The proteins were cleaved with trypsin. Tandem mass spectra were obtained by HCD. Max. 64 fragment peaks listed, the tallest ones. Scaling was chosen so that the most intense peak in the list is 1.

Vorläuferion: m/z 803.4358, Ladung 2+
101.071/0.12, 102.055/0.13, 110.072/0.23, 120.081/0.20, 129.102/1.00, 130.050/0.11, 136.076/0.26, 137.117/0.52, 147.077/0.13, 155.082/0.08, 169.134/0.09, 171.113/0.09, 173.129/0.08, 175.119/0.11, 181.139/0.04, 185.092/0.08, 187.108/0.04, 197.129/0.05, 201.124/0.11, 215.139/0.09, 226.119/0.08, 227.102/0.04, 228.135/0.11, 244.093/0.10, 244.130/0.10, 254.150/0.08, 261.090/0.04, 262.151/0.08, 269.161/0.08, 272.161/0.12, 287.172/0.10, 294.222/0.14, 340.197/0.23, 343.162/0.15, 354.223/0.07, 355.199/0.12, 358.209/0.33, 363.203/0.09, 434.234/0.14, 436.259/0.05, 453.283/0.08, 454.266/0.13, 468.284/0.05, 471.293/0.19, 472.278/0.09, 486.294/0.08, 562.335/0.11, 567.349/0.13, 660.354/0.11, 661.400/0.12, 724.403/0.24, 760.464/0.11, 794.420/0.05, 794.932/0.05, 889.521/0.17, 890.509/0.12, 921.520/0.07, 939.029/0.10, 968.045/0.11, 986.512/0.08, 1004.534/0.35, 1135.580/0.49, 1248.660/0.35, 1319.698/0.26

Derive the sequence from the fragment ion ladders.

The precursor at m/z 803.4358 with charge 2+ has a neutral mass of 1604.857 Da.

y series read C-terminus first; origin at water plus a proton (19.018):
y1 175.119: +156.101 = R
y2 262.151: +87.032 = S
y3 363.203: +101.052 = T
y4 434.234: +71.031 = A
y5 562.335: +128.101 = K
y6 661.400: +99.065 = V
y7 760.464: +99.064 = V
y8 889.521: +129.057 = E
y9 1004.534: +115.013 = D
y10 1135.580: +131.046 = M
y11 1248.660: +113.080 = L/I
y12 1319.698: +71.038 = A
Step from the last y ion to MH+: 286.17 = a stretch of undetermined residues

b ions, from the N-terminus, starting at a proton (1.007):
b ion 287.172: +286.165 = a stretch of undetermined residues
b ion 358.209: +71.037 = A
b ion 471.293: +113.084 = L/I

Result: <gap 286.165>ALMDEVVKATSR, incomplete where a mass is shown. Each L may be isoleucine.

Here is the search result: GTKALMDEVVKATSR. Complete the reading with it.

- GTK: calculated 286.164, observed 286.165
The whole peptide comes to 1604.856 Da, against 1604.857 measured.

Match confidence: 0.99
Fragment annotation:
imm(E)	102.055
y(1)	175.119
y(2)	262.151
b(3)-H2O	269.161
b(3)	287.172
b(4)-H2O	340.197
b(4)	358.209
y(3)	363.203
y(4)	434.234
y(8)-H2O 2+	436.259
b(5)-H2O	453.283
b(5)-NH3	454.266
b(5)	471.293
y(5)	562.335
y(12) 2+	660.354
y(6)	661.400
y(13) 2+	724.403
y(7)	760.464
prec-H2O 2+	794.420
prec-NH3 2+	794.932
y(8)	889.521
y(9)	1004.534
y(10)	1135.580
y(11)	1248.660
y(12)	1319.698